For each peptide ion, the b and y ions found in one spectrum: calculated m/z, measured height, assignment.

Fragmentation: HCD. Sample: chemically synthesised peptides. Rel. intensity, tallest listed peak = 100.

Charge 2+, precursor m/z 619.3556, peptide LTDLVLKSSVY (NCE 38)
182.081 | 51 (y1)
215.139 | 29 (b2)
281.150 | 8 (y2)
330.166 | 100 (b3)
398.234 | 5 (y7++)
443.250 | 24 (b4)
455.214 | 2 (y4)
542.318 | 21 (b5)
583.309 | 33 (y5)
655.403 | 5 (b6)
696.393 | 24 (y6)
795.461 | 8 (y7)
870.529 | 4 (b8)
908.545 | 2 (y8)
957.562 | 2 (b9)
1023.572 | 2 (y9)

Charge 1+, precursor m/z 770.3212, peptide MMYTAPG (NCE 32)
173.092 | 100 (y2)
244.129 | 19 (y3)
263.088 | 95 (b2)
426.152 | 25 (b3)
527.199 | 11 (b4)
598.236 | 7 (b5)

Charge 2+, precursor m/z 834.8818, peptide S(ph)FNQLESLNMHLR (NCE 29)
175.119 | 12 (y1)
288.203 | 13 (y2)
315.074 | 3 (b2)
425.262 | 19 (y3)
429.117 | 4 (b3)
556.302 | 16 (y4)
557.176 | 13 (b4)
620.827 | 17 (y10++)
670.345 | 27 (y5)
677.848 | 20 (y11++)
751.383 | 11 (y12++)
783.429 | 15 (y6)
870.461 | 71 (y7)
999.504 | 100 (y8)
1112.588 | 57 (y9)
1240.647 | 44 (y10)

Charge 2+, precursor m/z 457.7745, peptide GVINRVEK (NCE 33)
147.113 | 77 (y1)
157.097 | 5 (b2)
270.181 | 4 (b3)
276.155 | 17 (y2)
375.224 | 6 (y3)
384.224 | 3 (b4)
531.325 | 13 (y4)
540.325 | 38 (b5)
639.394 | 18 (b6)
645.368 | 100 (y5)
768.436 | 68 (b7)

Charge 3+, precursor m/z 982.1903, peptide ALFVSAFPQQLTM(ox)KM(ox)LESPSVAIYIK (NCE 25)
185.128 | 10 (b2)
332.197 | 37 (b3)
423.260 | 8 (y3)
431.265 | 11 (b4)
518.297 | 7 (b5)
589.334 | 12 (b6)
736.403 | 12 (b7)
821.433 | 3 (y14++)
863.439 | 3 (b15++)
871.957 | 5 (y15++)
890.535 | 12 (y8)
919.981 | 4 (b16++)
928.499 | 3 (y16++)
961.514 | 3 (b9)
977.567 | 11 (y9)
984.502 | 3 (b17++)
992.528 | 3 (y17++)
1056.558 | 3 (y18++)
1105.084 | 100 (y19++)
1106.609 | 16 (y10)
1169.595 | 1 (b21++)
1178.618 | 55 (y20++)
1214.137 | 29 (y21++)
1219.693 | 3 (y11)
1257.653 | 75 (y22++)
1307.187 | 21 (y23++)
1380.721 | 8 (y24++)

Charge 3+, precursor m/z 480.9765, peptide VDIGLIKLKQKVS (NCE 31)
106.050 | 2 (y1)
205.118 | 6 (y2)
215.103 | 49 (b2)
328.187 | 3 (b3)
333.213 | 8 (y3)
351.729 | 2 (y6++)
385.208 | 3 (b4)
415.777 | 7 (y7++)
461.272 | 5 (y4)
472.319 | 13 (y8++)
528.861 | 9 (y9++)
557.371 | 100 (y10++)
589.367 | 8 (y5)
613.913 | 83 (y11++)
618.906 | 34 (b11++)
671.427 | 95 (y12++)
702.451 | 9 (y6)
830.546 | 13 (y7)
943.630 | 6 (y8)
1113.735 | 2 (y10)